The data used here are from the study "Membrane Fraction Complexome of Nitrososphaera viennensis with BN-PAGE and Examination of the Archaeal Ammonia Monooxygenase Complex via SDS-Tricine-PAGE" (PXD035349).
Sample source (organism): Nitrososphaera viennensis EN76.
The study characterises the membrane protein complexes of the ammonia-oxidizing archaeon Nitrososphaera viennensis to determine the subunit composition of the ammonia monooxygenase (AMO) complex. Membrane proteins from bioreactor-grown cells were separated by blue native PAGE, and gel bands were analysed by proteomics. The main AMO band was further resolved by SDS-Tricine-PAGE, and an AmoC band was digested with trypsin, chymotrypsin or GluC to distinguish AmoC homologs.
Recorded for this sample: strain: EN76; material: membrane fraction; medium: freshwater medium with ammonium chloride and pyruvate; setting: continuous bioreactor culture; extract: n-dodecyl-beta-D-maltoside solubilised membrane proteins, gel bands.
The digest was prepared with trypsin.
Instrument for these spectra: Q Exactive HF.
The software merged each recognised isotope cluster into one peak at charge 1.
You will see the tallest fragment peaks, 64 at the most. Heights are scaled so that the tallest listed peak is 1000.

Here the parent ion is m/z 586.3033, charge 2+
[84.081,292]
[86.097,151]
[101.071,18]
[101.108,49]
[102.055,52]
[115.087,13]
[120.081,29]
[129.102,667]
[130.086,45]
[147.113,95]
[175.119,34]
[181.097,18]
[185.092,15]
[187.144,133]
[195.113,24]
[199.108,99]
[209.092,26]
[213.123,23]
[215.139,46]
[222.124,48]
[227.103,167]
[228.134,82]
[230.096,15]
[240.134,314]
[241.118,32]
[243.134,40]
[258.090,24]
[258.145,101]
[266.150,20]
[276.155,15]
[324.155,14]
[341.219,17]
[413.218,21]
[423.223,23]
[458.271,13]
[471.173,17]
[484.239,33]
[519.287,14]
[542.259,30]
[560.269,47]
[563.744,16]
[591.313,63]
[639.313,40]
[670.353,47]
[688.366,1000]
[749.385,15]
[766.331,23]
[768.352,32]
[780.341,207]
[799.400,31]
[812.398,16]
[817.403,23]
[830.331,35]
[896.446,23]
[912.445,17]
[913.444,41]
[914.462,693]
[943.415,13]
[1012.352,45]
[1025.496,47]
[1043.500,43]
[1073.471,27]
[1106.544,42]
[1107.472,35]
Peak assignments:
y1 +K: 147.11
y2 +E: 276.16
y3 +F: 423.22
y5 +PA: 591.31
y6 +P: 688.37
y7 +E: 817.40
y8 +P: 914.46
y9 +E: 1043.50
b2 +KE: 258.15
b4 +PE: 484.24
b7 +PPA: 749.39
b8 +F: 896.45
b9 +E: 1025.50
y1-H2O: 129.10
y1-NH3: 130.09
y6-H2O: 670.35
y7-H2O: 799.40
b2-H2O: 240.13
b2-NH3: 241.12
a1: 101.11
internal-PP: 195.11
internal-EP-CO: 199.11
internal-EP-H2O: 209.09
internal-EP: 227.10
internal-PPA: 266.15
internal-PEP: 324.16
internal-PPAF: 413.22
internal-PPAFE: 542.26
internal-PEPPAF: 639.31
immonium K-NH3: 84.08
immonium E: 102.06
immonium F: 120.08
Candidate peptides:
  KEPEPPAFEK, probability 99%
Mods: none
Chemical formula: C54H82N12O17
Precursor error: -0.0 ppm
Bond coverage: 8 of 9
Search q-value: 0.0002
Neutral mass: 1170.592 Da
Residues the ladder does not order: P6-A7